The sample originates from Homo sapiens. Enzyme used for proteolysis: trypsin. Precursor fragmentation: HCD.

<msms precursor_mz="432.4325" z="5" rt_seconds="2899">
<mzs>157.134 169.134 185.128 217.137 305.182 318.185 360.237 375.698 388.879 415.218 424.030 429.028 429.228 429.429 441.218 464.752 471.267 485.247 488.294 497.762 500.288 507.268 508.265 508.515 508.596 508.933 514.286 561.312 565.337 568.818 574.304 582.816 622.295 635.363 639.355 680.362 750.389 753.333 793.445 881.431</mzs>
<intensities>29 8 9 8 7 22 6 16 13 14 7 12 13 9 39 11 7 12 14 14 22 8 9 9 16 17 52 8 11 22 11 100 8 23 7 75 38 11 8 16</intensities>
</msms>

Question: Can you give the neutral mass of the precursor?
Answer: 2157.126 Da, which is the difference m/z − 1.00728 multiplied by 5.

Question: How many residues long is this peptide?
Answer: Residue count: 18.

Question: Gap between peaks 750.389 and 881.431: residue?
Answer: The difference is 131.042, which corresponds to methionine (M), residue mass 131.040.

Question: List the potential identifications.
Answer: (+43.01)-GRVETSRVVHIMDFQRGK
Estimated confidence: confident, 99%

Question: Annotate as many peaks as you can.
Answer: 318.185 y5++ | 360.237 y3 | 375.698 y6++ | 388.879 b10+++ | 415.218 b7++ | 429.028 precursor-NH3^5 | 429.228 precursor-NH3^5 isotope | 429.429 precursor-NH3^5 2nd isotope | 441.218 y7++ | 464.752 b8++ | 471.267 y4-NH3 | 485.247 b4 | 488.294 y4 | 497.762 y8++ | 508.596 b13+++ | 508.933 b13+++ isotope | 514.286 b9++ | 574.304 b10-NH3++ | 582.816 b10++ | 635.363 y5 | 639.355 b11++ | 750.389 y6 | 881.431 y7

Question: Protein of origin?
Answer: Matrin-3 (MATR3, P43243), residues 392 to 409.